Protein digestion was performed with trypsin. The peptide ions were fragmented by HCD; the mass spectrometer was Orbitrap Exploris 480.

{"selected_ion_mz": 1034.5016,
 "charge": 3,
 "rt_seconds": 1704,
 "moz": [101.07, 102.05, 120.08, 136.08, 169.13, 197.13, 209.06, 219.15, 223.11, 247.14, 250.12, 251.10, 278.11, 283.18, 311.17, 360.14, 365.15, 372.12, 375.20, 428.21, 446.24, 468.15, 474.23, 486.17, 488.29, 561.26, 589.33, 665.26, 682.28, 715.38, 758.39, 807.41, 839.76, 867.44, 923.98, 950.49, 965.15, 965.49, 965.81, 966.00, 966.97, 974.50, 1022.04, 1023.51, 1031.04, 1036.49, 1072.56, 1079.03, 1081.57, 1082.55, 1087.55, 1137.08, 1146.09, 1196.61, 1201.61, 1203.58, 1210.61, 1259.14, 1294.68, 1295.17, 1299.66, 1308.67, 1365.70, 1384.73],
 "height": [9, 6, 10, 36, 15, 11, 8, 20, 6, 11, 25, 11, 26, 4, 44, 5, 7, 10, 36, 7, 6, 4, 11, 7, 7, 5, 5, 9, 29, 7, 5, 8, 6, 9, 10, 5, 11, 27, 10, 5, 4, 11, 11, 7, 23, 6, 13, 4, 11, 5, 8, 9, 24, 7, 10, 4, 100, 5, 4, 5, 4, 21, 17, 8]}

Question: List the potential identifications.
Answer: {"FVQITSGGLKESHPHDITITEEPVNYSC": 0.99}

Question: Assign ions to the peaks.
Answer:
b22^2: 1210.61
int PVN: 311.17
b3: 375.20
imm Y: 136.08
y6: 682.28
b18-H2O^2: 965.49
int NY: 278.11
int NY-CO: 250.12
b21^2: 1146.09
b19^2: 1031.04
b24^2: 1308.67
a2: 219.15
b25^2: 1365.70
int PV-CO: 169.13
b20-H2O^2: 1072.56
b20^2: 1081.57
b18^2: 974.50
int PV: 197.13
b19-H2O^2: 1022.04
b2: 247.14
int PVNY: 474.23
b17^2: 923.98
y3: 372.12
imm F: 120.08
b22-H2O^2: 1201.61
imm Q: 101.07
b21-H2O^2: 1137.08
b16^2: 867.44
y6-NH3: 665.26
b13: 1384.73
y2: 209.06
int NYS: 365.15
y4: 486.17
b4: 488.29
b7-H2O: 715.38
imm E: 102.05
b23^2: 1259.14
b5: 589.33
int TEE: 360.14
y4-H2O: 468.15
b24-H2O^2: 1299.66

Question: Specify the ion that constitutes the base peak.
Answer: The ion b22^2 gives the peak at m/z 1210.61; it corresponds to the first 22 residues (FVQITSGGLKESHPHDITITEE), charge 2+.